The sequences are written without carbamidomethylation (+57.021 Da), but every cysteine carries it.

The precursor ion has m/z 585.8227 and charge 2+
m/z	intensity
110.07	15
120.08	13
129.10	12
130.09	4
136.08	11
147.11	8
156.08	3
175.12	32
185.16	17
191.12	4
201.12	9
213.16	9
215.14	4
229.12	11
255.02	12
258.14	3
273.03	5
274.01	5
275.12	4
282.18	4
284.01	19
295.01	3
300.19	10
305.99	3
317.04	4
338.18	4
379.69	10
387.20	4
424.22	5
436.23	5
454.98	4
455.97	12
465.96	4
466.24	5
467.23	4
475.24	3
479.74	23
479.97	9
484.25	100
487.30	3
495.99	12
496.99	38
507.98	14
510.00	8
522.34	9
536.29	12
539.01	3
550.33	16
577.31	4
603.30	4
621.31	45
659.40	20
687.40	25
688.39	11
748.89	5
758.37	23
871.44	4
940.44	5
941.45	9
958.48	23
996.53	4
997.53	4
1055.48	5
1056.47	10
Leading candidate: VLSLHHPPDR [0.99]
Modifications: none
Molecular formula: C52H83N17O14
Mass error: +0.3 ppm
Matched intensity: 57%
Backbone bonds with an ion: 8 of 9
Source protein: Nuclear pore complex protein Nup98-Nup96 (NUP98, P52948)
Protein positions: 1758-1767
Order not shown by the fragments: P8-D9
Annotation: 110.07 (imm(H)) | 175.12 (y1) | 185.16 (a2) | 201.12 (int. LS) | 213.16 (b2) | 275.12 (int. HH) | 282.18 (b3-H2O) | 300.19 (b3) | 338.18 (int. SLH) | 379.69 (y6^2) | 387.20 (y3) | 436.23 (y7^2) | 466.24 (y4-H2O) | 467.23 (y4-NH3) | 475.24 (int. SLHH) | 479.74 (y8^2) | 484.25 (y4) | 522.34 (a5) | 536.29 (y9^2) | 550.33 (b5) | 577.31 (prec-NH3^2) | 603.30 (y5-H2O) | 621.31 (y5) | 758.37 (y6) | 871.44 (y7) | 941.45 (y8-NH3) | 958.48 (y8) | 996.53 (b9) | 997.53 (b9 iso1)

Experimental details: The sample material stems from Homo sapiens. Fragmentation: HCD.